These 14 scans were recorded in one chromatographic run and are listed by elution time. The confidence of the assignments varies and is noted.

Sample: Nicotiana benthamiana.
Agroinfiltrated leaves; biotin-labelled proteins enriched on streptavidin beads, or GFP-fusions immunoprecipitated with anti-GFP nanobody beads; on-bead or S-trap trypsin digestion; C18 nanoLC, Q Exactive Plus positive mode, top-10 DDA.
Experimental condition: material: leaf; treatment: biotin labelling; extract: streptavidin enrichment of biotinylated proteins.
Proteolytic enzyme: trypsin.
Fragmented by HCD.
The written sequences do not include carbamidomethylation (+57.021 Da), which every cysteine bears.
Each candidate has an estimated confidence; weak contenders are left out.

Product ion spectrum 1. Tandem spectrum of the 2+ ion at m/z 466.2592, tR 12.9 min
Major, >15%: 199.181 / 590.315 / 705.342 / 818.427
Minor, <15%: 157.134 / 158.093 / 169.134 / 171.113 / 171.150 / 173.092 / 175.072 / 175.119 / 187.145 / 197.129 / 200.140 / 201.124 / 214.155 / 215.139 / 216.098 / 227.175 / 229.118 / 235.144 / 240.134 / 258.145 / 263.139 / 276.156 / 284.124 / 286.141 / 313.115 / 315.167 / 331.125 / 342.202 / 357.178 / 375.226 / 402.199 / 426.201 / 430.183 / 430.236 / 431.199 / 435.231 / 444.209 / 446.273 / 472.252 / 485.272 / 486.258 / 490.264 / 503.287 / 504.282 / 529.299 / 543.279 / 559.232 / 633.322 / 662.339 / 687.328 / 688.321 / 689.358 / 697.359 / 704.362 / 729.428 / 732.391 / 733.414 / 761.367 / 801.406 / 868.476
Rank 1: LLDSQVEK
ID confidence: 98%
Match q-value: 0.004
Neutral mass: 930.504 Da
Peak annotations: 199.181 a2, 201.124 int(LD-CO), 216.098 int(SQ), 227.175 b2, 229.118 int(LD), 258.145 y2-H2O, 276.156 y2, 313.115 int(DSQ-H2O), 315.167 int(SQV), 331.125 int(DSQ), 342.202 b3, 357.178 int(QVE), 375.226 y3, 444.209 int(LDSQ), 485.272 y4-H2O, 486.258 y4-NH3, 503.287 y4, 590.315 y5, 687.328 y6-H2O, 688.321 y6-NH3, 705.342 y6, 801.406 y7-NH3, 818.427 y7

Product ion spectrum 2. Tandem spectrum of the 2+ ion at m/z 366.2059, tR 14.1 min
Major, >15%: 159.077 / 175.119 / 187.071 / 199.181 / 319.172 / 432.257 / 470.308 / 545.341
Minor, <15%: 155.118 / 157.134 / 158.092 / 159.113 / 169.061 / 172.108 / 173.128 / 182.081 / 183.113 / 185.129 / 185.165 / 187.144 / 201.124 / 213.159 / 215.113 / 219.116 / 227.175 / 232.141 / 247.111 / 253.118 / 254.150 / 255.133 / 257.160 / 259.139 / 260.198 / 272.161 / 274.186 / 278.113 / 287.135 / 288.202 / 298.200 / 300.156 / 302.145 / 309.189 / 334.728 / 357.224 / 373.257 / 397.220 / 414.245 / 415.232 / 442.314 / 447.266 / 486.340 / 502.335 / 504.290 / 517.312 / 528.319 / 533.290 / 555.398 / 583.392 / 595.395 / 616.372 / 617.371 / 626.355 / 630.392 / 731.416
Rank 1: DALLSGR
ID confidence: 95%
Neutral mass: 730.397 Da
Peak annotations: 157.134 int(AL-CO), 158.092 y1-NH3, 159.077 a2, 169.061 b2-H2O, 173.128 int(LS-CO), 175.119 y1, 183.113 int(LS-H2O), 185.129 int(AL), 187.071 b2, 199.181 int(LL-CO), 201.124 int(LS), 215.113 y2-NH3, 227.175 int(LL), 232.141 y2, 272.161 a3, 300.156 b3, 302.145 y3-NH3, 319.172 y3, 414.245 y4-H2O, 415.232 y4-NH3, 432.257 y4, 528.319 y5-NH3, 545.341 y5, 616.372 y6

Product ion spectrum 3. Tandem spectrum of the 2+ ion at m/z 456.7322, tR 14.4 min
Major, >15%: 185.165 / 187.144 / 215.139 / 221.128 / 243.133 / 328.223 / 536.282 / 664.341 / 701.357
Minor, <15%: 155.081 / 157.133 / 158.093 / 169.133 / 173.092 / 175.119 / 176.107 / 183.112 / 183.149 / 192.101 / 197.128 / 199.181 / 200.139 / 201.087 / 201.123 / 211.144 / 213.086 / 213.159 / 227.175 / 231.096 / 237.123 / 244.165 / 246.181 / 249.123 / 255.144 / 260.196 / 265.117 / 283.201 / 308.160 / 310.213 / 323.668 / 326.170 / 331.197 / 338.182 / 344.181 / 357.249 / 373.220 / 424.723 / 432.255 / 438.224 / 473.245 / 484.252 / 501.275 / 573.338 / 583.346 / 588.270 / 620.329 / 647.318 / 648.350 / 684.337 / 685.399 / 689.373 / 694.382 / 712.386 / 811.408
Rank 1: TFYQTPR
ID confidence: 85%
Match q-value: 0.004
Neutral mass: 911.450 Da
Peak annotations: 158.093 y1-NH3, 175.119 y1, 221.128 a2, 249.123 b2, 255.144 y2-NH3, 323.668 y5-H2O^2+, 373.220 y3, 484.252 y4-NH3, 501.275 y4, 647.318 y5-NH3, 664.341 y5, 811.408 y6

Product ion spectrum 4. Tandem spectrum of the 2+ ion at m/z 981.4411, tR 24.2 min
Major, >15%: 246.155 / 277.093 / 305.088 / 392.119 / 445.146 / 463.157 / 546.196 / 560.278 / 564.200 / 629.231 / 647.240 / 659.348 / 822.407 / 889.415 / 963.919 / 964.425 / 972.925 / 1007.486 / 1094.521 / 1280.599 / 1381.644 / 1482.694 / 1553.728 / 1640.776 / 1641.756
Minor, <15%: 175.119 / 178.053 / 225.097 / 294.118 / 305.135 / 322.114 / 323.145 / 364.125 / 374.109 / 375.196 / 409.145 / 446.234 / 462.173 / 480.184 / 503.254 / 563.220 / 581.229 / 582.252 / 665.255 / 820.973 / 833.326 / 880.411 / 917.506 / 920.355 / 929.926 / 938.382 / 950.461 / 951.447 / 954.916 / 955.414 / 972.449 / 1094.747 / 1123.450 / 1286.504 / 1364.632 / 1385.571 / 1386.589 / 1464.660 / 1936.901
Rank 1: no confident match
Neutral mass: 1960.868 Da
Some peaks fit a peptide that may have been co-isolated: NAHSATTWSGQYVGGAEAR (2+), giving 175.119 y1, 246.155 y2, 323.145 b3, 375.196 y3, 446.234 y4, 503.254 y5, 560.278 y6, 659.348 y7, 822.407 y8, 1007.486 y10, 1094.521 y11, 1280.599 y12, 1381.644 y13, 1482.694 y14, 1553.728 y15, 1640.776 y16

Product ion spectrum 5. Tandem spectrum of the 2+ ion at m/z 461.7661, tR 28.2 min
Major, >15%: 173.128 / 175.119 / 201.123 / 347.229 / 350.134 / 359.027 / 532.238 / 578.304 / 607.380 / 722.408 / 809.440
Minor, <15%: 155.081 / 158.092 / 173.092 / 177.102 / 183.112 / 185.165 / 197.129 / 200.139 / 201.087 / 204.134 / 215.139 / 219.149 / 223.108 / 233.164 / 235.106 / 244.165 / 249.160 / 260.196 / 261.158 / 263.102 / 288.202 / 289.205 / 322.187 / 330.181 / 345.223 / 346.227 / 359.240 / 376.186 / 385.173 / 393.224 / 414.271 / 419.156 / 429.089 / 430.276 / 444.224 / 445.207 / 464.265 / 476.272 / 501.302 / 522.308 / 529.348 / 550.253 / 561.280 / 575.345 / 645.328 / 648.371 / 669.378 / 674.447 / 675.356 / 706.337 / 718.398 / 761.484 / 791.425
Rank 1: ISDFLSIK
ID confidence: 80%
Neutral mass: 921.518 Da
Peak annotations: 173.128 a2, 183.112 b2-H2O, 201.123 b2, 233.164 int(FL-CO), 235.106 int(DF-CO), 260.196 y2, 261.158 int(FL), 263.102 int(DF), 347.229 y3, 350.134 int(SDF), 376.186 int(DFL), 445.207 b4-H2O, 607.380 y5, 645.328 b6-H2O, 722.408 y6, 791.425 y7-H2O, 809.440 y7

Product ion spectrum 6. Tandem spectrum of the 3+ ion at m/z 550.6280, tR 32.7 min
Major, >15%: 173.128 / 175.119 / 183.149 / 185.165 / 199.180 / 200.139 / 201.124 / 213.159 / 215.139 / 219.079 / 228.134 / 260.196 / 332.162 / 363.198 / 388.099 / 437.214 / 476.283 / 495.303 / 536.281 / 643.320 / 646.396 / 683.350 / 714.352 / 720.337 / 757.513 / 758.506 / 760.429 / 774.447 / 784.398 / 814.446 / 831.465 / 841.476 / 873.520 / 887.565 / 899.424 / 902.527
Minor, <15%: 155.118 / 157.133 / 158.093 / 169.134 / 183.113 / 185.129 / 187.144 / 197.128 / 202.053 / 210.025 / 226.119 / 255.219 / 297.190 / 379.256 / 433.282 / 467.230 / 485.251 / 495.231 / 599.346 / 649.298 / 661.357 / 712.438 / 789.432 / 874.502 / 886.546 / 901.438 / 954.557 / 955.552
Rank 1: AM[Oxidation]LYPGAVANGLITSR
ID confidence: 99%
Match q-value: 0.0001
Neutral mass: 1648.862 Da
Peak annotations: 158.093 y1-NH3, 175.119 y1, 219.079 b2, 226.119 int(PGA), 228.134 int(GAV), 332.162 b3, 363.198 y3, 467.230 a4, 476.283 y4, 495.231 b4, 646.396 y6, 649.298 b6, 720.337 b7, 760.429 y7, 814.446 y8-NH3, 831.465 y8

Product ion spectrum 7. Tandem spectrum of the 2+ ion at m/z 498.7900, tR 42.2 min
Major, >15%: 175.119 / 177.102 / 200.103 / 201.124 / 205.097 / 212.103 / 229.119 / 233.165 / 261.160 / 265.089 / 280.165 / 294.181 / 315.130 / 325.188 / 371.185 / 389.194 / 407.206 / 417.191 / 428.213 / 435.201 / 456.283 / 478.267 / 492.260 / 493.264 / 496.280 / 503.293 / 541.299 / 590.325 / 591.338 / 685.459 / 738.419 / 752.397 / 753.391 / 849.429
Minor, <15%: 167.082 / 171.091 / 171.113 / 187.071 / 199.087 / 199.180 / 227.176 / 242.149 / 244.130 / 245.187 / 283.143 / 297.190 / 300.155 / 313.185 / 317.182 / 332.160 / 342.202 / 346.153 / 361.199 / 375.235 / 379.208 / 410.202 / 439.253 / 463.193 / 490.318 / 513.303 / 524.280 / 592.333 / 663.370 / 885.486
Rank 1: LDAQLPNIL
ID confidence: 70%
Neutral mass: 995.565 Da
Peak annotations: 201.124 a2, 227.176 y2-H2O, 229.119 b2, 245.187 y2, 300.155 b3, 342.202 y3-NH3, 410.202 b4-H2O, 428.213 b4, 439.253 y4-NH3, 456.283 y4, 513.303 a5, 524.280 b5-NH3, 541.299 b5, 752.397 b7

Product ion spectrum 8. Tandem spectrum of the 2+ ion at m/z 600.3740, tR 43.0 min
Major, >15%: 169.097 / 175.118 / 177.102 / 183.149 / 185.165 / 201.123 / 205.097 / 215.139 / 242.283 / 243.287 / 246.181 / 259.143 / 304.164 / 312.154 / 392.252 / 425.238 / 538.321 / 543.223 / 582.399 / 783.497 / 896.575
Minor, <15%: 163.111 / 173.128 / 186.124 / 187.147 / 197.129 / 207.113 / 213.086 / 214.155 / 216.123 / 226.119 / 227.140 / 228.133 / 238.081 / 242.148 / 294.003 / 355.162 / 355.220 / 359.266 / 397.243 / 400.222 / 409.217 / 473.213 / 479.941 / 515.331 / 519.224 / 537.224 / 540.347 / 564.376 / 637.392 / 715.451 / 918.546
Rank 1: GFVLPDVILVK
ID confidence: 70%
Neutral mass: 1198.733 Da
Peak annotations: 177.102 a2, 205.097 b2, 246.181 y2, 304.164 b3, 312.154 int(PDV), 359.266 y3, 392.252 y7^2+, 425.238 int(VLPD), 538.321 int(PDVIL), 637.392 int(PDVILV), 783.497 y7, 896.575 y8

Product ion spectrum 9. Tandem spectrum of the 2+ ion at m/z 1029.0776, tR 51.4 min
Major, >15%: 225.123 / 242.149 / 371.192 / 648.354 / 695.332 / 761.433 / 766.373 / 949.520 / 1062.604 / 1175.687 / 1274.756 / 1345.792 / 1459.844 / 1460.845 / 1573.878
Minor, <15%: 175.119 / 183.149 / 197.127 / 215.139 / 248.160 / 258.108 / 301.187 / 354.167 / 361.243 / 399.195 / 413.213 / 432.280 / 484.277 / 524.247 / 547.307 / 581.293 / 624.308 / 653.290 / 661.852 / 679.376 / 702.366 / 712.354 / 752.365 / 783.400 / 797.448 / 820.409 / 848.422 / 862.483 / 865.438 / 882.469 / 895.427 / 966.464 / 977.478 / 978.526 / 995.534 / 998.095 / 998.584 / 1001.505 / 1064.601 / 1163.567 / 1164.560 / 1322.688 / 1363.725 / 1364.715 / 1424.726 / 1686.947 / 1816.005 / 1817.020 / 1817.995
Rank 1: LQELNNAVIISTLTDALTK
ID confidence: 99%
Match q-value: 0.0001
Neutral mass: 2056.141 Da
Peak annotations: 197.127 int(TL-H2O), 215.139 int(TL), 225.123 b2-NH3, 242.149 b2, 248.160 y2, 258.108 int(QE), 354.167 b3-NH3, 361.243 y3, 371.192 b3, 399.195 int(NNAV), 413.213 int(LNNA), 432.280 y4, 484.277 b4, 547.307 y5, 581.293 b5-NH3, 648.354 y6, 695.332 b6-NH3, 712.354 b6, 761.433 y7, 766.373 b7-NH3, 783.400 b7, 862.483 y8, 865.438 b8-NH3, 882.469 b8, 949.520 y9, 978.526 b9-NH3, 1062.604 y10, 1175.687 y11, 1274.756 y12, 1345.792 y13, 1459.844 y14, 1460.845 y14 isotope, 1573.878 y15, 1686.947 y16, 1816.005 y17, 1817.020 y17 isotope

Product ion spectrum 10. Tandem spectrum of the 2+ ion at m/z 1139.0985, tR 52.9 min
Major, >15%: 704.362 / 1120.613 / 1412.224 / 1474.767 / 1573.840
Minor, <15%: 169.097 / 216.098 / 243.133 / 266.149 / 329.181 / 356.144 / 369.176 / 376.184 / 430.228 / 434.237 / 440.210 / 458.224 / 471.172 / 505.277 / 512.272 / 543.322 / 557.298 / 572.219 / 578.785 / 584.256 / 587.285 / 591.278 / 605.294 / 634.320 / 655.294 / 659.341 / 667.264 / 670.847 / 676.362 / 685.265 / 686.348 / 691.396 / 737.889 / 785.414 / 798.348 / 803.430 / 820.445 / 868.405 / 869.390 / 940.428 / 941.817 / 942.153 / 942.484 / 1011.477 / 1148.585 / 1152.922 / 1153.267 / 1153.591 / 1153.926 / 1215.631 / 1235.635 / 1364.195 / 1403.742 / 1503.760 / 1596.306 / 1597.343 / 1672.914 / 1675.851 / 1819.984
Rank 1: SGALEFVVPAADPSVFFPISAR
ID confidence: 90%
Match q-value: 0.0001
Neutral mass: 2276.182 Da
Peak annotations: 169.097 int(PA), 216.098 b3, 243.133 int(LE), 329.181 b4, 376.184 int(EFV), 430.228 a5, 440.210 b5-H2O, 458.224 b5, 505.277 int(FFPI), 543.322 y5, 587.285 b6-H2O, 605.294 b6, 676.362 a7, 686.348 b7-H2O, 704.362 b7, 737.889 y14^2+, 785.414 b8-H2O, 803.430 b8, 820.445 y7-NH3, 1120.613 y10, 1235.635 y11, 1474.767 y14, 1573.840 y15, 1672.914 y16, 1819.984 y17

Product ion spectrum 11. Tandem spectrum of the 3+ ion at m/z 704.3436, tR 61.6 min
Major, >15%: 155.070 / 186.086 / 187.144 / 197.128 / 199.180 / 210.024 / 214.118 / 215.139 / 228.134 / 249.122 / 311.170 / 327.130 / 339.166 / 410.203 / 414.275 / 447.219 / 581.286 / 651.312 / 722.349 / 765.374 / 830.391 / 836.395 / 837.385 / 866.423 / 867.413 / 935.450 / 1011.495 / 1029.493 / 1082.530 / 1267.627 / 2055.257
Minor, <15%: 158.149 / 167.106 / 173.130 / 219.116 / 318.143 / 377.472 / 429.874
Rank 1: [Gln->pyro-Glu]-QNLASTFVNAFVNAGFGQDK
ID confidence: 90%
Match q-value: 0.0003
Neutral mass: 2110.009 Da
Peak annotations: 186.086 int(NA), 214.118 int(VN), 228.134 int(NL), 249.122 int(TF), 311.170 a3, 339.166 b3, 410.203 b4, 447.219 y4, 651.312 y6, 722.349 y7, 836.395 y8, 935.450 y9, 1011.495 b10-H2O, 1029.493 b10, 1082.530 y10, 1267.627 y12

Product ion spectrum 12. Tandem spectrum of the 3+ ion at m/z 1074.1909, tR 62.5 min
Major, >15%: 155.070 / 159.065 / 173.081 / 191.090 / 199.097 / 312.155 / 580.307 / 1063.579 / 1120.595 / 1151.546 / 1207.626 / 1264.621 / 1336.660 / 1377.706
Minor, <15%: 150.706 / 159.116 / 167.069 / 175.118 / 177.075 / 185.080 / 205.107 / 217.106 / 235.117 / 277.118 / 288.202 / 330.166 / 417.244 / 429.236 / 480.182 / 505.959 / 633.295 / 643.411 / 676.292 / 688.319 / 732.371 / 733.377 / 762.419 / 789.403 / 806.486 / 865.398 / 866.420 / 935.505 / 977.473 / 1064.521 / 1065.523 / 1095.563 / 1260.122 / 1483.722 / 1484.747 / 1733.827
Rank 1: DTLVESAALDEETLSYFESGGAELLYEIR
ID confidence: 99%
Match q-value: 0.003
Neutral mass: 3219.551 Da
Peak annotations: 175.118 y1, 288.202 y2, 312.155 b3-H2O, 330.166 b3, 417.244 y3, 429.236 b4, 580.307 y4, 733.377 y13-H2O^2+, 806.486 y6, 935.505 y7, 1063.579 y9, 1120.595 y10, 1207.626 y11, 1336.660 y12, 1483.722 y13, 1733.827 y15

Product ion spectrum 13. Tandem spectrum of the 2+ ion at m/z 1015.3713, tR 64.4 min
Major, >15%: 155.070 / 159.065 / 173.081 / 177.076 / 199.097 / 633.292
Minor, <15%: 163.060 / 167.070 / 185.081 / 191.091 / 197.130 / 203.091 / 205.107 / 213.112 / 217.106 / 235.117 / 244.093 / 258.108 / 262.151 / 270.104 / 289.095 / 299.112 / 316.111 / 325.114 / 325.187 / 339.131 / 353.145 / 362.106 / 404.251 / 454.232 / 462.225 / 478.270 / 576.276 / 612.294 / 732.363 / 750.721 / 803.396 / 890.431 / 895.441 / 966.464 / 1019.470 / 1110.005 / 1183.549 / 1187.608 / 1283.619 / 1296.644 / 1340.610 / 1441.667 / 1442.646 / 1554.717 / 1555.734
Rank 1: not identified
Neutral mass: 2028.728 Da

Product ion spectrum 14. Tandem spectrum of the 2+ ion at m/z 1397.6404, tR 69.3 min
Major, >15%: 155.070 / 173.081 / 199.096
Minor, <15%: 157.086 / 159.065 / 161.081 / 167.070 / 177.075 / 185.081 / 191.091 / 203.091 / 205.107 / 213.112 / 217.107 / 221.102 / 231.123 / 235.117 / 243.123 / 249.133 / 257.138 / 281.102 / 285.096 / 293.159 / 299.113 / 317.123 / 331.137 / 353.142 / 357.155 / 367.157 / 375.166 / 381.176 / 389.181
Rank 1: not identified
Neutral mass: 2793.266 Da